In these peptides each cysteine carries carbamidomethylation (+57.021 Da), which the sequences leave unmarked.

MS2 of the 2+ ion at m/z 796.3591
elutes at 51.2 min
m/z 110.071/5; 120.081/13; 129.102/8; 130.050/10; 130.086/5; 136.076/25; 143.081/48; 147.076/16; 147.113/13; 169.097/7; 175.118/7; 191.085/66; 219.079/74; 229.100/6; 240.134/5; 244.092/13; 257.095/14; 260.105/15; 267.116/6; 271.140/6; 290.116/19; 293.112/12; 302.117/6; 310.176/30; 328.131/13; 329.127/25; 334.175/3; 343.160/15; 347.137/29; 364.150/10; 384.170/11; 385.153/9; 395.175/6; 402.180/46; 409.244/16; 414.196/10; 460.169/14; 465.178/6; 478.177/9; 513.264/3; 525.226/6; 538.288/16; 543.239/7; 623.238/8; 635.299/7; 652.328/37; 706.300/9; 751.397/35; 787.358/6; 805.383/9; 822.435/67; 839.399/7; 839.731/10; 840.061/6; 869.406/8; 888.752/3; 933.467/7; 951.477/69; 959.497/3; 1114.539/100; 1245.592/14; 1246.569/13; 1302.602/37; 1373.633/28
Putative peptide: SMAGMYEAVNEVYK - secure
Mods: none
Calculated monoisotopic mass: 1590.7058 Da
Precursor mass error: -1.4 ppm
Cleavages seen: 12 of 13
Organism: Homo sapiens
Precursor neutral mass: 1590.704 Da
Assigned peaks: {"y_1": 147.113, "y_2": 310.176, "y_3": 409.244, "y_4": 538.288, "y_5": 652.328, "y_6": 751.397, "y_7": 822.435, "y_8": 951.477, "y_9": 1114.539, "y_11": 1302.602, "y_12": 1373.633, "b_2": 219.079, "b_3": 290.116, "b_4": 347.137, "b_5": 478.177, "y_1-H2O": 129.102, "y_1-NH3": 130.086, "y_5-NH3": 635.299, "y_8-H2O": 933.467, "b_4-H2O": 329.127, "b_5-H2O": 460.169, "a_2": 191.085, "precursor-H2O++": 787.358, "internal-NE": 244.092, "internal-MAG": 260.105, "internal-YE": 293.112, "internal-VNE": 343.160, "internal-YEA": 364.150, "internal-EAVN": 414.196, "Imm-Y": 136.076}

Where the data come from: The sample originates from Homo sapiens. Frag. method: HCD.